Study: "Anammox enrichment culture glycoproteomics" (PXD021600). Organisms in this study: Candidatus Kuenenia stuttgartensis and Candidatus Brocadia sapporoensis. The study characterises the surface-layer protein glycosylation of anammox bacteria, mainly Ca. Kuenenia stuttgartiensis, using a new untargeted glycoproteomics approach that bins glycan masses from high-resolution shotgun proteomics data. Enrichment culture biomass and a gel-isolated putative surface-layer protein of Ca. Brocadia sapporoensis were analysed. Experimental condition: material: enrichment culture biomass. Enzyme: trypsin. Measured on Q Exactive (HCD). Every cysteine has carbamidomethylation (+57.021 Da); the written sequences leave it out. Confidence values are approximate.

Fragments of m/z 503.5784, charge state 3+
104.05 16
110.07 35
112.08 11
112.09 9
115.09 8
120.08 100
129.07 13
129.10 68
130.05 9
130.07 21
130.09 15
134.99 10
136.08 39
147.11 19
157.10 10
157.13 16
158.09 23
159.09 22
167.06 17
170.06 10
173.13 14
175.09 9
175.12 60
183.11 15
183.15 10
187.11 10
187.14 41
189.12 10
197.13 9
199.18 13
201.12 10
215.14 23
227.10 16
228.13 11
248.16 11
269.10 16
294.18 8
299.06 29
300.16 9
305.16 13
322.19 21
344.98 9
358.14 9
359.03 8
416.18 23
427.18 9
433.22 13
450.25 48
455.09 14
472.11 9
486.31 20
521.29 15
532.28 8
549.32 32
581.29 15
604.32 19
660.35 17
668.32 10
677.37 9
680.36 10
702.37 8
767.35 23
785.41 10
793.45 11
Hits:
#1 QLSDAQVGEMFQR - 0.90
Molecular formula: C63H101N19O22S | Error: +2.9 ppm | Intensity explained: 27% | Bonds covered: 4 of 12 | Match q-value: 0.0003 | Taxon: Kuenenia stuttgartiensis | Order not fixed by the main ion series: Q1-V7, G8-E9, F11-Q12
Identified fragments: 104.05 = imm M, 112.09 = imm R-NH3, 120.08 = imm F, 158.09 = y1-NH3, 175.12 = y1, 427.18 = b4-NH3, 433.22 = y3-NH3, 450.25 = y3, 581.29 = y4, 767.35 = y6